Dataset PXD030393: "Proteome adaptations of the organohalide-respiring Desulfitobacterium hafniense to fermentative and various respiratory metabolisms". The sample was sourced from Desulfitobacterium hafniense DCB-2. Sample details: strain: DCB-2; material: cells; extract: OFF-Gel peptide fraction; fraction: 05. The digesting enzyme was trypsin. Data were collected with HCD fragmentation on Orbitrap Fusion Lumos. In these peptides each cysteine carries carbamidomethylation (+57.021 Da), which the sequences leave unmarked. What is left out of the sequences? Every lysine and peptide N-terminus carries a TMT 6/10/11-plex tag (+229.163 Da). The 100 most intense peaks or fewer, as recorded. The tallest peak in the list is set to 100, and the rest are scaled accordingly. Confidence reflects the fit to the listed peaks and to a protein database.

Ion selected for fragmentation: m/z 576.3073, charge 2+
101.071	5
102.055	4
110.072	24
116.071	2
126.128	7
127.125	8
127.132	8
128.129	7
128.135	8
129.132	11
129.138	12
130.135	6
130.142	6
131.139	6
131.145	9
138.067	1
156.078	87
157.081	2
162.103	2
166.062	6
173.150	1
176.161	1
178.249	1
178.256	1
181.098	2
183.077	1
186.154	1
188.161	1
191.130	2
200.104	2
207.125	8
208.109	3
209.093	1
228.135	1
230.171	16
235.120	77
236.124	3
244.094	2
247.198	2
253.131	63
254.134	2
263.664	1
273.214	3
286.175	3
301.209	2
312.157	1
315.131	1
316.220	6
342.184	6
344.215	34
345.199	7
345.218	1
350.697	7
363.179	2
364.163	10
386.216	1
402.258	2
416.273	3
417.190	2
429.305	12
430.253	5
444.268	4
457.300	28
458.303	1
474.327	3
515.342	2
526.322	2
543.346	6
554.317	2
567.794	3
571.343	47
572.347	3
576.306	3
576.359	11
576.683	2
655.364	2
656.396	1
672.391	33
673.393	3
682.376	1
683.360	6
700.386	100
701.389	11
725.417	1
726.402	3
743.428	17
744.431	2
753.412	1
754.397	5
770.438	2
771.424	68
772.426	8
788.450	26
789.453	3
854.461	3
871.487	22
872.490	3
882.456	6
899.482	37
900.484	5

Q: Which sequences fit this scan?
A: NLNEAQPH
Match probability: 99%
Competing matches: none close

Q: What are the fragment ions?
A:
156.078 y_1
253.131 y_2
344.215 b_1
457.300 b_2
571.343 b_3
700.386 b_4
771.424 b_5
899.482 b_6
138.067 y_1-H2O
235.120 y_2-H2O
363.179 y_3-H2O
364.163 y_3-NH3
554.317 b_3-NH3
682.376 b_4-H2O
683.360 b_4-NH3
753.412 b_5-H2O
754.397 b_5-NH3
882.456 b_6-NH3
316.220 a_1
429.305 a_2
543.346 a_3
672.391 a_4
743.428 a_5
871.487 a_6
567.794 parent-NH3^2
576.306 parent^2
200.104 int(AQ)
228.135 int(LN)
244.094 int(NE)
315.131 int(NEA)
101.071 Q immonium
102.055 E immonium
110.072 H immonium
230.171 intact tag
126.128 tag reporter
127.125 tag reporter
127.132 tag reporter
128.129 tag reporter
128.135 tag reporter
129.132 tag reporter
129.138 tag reporter
130.135 tag reporter
130.142 tag reporter
131.139 tag reporter
131.145 tag reporter
157.081 y_1 isotope
236.124 y_2-H2O isotope
254.134 y_2 isotope
345.218 b_1 isotope
458.303 b_2 isotope
572.347 b_3 isotope
673.393 a_4 isotope
701.389 b_4 isotope
744.431 a_5 isotope
772.426 b_5 isotope
872.490 a_6 isotope
900.484 b_6 isotope

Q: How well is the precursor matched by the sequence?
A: The deviation from the calculated m/z of 576.3040 is +5.8 ppm.